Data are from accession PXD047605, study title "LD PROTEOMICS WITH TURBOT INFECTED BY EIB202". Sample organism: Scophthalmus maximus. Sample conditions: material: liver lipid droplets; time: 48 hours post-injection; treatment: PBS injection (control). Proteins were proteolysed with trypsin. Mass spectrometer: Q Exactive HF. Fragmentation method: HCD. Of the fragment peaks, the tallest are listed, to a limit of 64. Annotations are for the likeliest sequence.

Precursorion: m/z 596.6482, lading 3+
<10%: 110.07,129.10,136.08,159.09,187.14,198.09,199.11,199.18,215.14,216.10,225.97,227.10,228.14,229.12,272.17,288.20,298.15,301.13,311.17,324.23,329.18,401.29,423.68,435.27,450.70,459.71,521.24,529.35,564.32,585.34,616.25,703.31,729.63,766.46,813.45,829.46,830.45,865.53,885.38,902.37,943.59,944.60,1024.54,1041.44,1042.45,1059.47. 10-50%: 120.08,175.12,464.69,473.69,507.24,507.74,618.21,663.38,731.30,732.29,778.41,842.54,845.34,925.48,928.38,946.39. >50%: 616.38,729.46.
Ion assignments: [(175.12, "y1+"), (288.20, "y2+"), (401.29, "y3+"), (529.35, "y4+"), (616.38, "y5+"), (729.46, "y6+"), (842.54, "y7+"), (943.59, "y8+"), (301.13, "b2+"), (618.21, "b5+"), (731.30, "b6+"), (845.34, "b7+"), (946.39, "b8+"), (473.69, "b8++"), (1059.47, "b9+"), (928.38, "b8-H2O+"), (464.69, "b8-H2O++"), (1042.45, "b9-NH3+"), (521.24, "b9-H2O++"), (703.31, "a6+"), (187.14, "int(TI-CO)"), (198.09, "int(NT-H2O)"), (215.14, "int(TI)"), (216.10, "int(NT)"), (229.12, "int(DL)"), (311.17, "int(LNT-H2O)"), (329.18, "int(LNT)"), (110.07, "imm H"), (136.08, "imm Y")]
Potential peptides: {"HYSDDLNTIISQLLR": "99%"}
Modifications: none
Bond coverage: 11 of 14
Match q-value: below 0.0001
Observed mass: 1786.923 Da
Order not shown by the fragments: H1-Y2, S3-D5
Apparently also in the isolation window: WKPLLQVFDVEFLR, 3+, precursor 597.34. Ions: y3+ 435.27, y5+ 663.38, b6+ 766.46, y6+ 778.41, b7+ 865.53, y7+ 925.48, y8+ 1024.54